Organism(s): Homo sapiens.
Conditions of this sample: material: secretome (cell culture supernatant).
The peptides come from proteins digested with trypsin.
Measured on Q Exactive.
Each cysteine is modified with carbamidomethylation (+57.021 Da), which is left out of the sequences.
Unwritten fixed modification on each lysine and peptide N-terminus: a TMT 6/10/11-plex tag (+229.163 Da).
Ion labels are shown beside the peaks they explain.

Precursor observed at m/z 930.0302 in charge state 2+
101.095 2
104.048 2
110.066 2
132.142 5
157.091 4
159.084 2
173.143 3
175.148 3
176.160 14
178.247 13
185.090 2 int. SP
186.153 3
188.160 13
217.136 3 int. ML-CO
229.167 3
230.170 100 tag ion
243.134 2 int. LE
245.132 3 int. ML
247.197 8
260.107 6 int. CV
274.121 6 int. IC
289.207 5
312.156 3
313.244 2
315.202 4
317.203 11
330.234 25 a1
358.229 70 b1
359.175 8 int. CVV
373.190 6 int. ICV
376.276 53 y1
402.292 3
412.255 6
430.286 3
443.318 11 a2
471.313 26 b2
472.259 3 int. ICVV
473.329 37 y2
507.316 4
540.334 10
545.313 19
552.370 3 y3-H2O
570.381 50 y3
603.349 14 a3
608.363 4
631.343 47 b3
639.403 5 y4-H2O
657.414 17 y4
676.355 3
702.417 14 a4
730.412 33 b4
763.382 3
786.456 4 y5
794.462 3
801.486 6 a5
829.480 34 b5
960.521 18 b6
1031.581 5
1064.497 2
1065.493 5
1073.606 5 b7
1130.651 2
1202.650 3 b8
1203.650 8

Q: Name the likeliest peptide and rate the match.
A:
  QICVVMLESPPK [99%]

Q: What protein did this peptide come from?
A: Poly(rC)-binding protein 3 (PCBP3, P57721), residues 193 to 204 (other genes whose proteins hold it: 1).

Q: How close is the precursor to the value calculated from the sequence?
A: Calculation gives m/z 930.0304, hence an error of -0.2 ppm.